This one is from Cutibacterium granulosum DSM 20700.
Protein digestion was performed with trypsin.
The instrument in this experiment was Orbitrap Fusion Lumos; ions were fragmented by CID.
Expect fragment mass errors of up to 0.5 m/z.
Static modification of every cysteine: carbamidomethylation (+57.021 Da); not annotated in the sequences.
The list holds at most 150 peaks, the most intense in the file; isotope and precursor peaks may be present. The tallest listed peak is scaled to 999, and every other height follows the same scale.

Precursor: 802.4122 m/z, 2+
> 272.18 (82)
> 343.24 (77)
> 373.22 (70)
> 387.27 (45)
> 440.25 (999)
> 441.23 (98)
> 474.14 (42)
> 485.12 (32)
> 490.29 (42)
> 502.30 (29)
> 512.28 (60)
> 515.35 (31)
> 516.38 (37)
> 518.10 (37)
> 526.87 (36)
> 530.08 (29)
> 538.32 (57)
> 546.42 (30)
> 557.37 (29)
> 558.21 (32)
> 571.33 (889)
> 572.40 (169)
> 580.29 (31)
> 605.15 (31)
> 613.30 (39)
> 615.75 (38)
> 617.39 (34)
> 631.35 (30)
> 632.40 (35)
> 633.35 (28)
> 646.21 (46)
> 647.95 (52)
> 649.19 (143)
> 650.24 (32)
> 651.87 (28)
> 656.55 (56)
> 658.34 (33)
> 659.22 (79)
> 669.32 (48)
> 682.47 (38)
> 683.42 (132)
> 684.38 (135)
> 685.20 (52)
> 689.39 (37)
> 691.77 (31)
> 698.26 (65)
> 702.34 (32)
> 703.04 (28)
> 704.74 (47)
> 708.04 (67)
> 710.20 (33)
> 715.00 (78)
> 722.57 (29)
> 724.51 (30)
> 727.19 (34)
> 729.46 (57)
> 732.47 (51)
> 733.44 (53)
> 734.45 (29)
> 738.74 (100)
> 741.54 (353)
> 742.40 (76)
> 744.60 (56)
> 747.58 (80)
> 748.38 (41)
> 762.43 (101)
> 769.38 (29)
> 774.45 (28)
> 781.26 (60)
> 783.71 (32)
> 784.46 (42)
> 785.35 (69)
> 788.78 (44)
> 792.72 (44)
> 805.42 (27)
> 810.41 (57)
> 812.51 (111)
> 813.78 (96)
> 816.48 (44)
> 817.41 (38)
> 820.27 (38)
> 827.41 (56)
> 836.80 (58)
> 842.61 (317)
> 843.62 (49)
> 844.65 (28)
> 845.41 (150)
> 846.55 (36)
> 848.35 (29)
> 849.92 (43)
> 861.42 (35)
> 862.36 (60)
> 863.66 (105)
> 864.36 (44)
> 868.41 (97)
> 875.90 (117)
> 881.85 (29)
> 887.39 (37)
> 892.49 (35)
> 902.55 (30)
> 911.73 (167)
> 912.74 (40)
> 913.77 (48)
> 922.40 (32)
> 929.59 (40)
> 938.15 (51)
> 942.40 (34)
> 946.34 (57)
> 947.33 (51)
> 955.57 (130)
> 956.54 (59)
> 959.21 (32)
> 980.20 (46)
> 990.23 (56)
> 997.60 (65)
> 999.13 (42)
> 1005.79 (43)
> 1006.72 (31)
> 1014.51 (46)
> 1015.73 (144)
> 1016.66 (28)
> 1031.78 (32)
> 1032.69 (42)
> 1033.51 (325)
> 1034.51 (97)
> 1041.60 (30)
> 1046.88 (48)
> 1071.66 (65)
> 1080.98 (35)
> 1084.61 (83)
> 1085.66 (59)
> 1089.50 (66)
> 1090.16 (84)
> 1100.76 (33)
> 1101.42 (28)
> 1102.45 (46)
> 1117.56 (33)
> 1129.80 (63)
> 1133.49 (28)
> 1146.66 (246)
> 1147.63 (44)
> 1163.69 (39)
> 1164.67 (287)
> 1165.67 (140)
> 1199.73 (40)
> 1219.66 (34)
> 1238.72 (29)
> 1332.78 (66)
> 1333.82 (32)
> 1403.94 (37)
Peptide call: SLGN[Deamidated]FELTGLMPAPR
Certainty: 95%
PTMs: deamidation on N4
Elemental formula: C71H114N18O22S
Calculated monoisotopic mass: 1602.8076 Da
Share of listed intensity explained: 48%
Backbone bonds with an ion: 10 of 14
Species: Cutibacterium granulosum
Order not shown by the fragments: S1-N4, P14-R15
Fragment annotation: 272.18: y2+, 343.24: y3+, 373.22: b4+, 440.25: y4+, 441.23: y4+ M+1, 502.30: b5-H2O+, 571.33: y5+, 572.40: y5+ M+1, 631.35: b6-H2O+, 649.19: b6+, 650.24: b6+ M+1, 684.38: y6+, 685.20: y6+ M+1, 741.54: y7+, 742.40: y7+ M+1, 762.43: b7+, 842.61: y8+, 843.62: y8+ M+1, 845.41: b8-H2O+, 846.55: b8-H2O+ M+1, 902.55: b9-H2O+, 955.57: y9+, 956.54: y9+ M+1, 1033.51: b10+, 1034.51: b10+ M+1, 1084.61: y10+, 1085.66: y10+ M+1, 1146.66: b11-H2O+, 1164.67: b11+, 1165.67: b11+ M+1